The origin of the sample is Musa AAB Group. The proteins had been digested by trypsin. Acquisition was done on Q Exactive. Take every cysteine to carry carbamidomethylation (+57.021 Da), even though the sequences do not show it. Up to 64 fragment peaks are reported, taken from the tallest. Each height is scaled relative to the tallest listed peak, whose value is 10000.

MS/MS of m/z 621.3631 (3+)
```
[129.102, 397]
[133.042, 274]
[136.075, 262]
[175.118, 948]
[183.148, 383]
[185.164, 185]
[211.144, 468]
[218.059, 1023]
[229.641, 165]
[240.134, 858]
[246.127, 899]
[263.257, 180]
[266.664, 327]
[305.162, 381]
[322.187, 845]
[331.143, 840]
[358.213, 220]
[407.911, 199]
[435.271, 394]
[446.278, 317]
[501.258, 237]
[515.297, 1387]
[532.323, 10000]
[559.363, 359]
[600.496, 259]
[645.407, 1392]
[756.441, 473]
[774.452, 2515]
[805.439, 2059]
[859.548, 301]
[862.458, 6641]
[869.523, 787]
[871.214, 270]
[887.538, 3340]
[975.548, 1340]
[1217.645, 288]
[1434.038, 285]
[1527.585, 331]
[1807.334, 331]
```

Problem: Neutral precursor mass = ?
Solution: In daltons, 1861.067, from (m/z − 1.00728) × 3.

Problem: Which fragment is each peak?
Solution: [(133.04, "imm(C(cam))"), (175.12, "y1"), (183.15, "int(IP-CO)"), (211.14, "int(IP)"), (218.06, "int(GC)"), (266.66, "y4++"), (305.16, "y2-NH3"), (322.19, "y2"), (331.14, "int(LGC)"), (358.21, "int(PIF)"), (435.27, "y3"), (446.28, "b4"), (515.30, "y4-NH3"), (532.32, "y4"), (559.36, "b5"), (645.41, "y5"), (756.44, "b8-H2O"), (774.45, "b8"), (805.44, "y6"), (862.46, "y7"), (869.52, "b9-H2O"), (887.54, "b9"), (975.55, "y8")]

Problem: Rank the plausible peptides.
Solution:
1) KFAVLGTGLLGCIPIFR	almost certain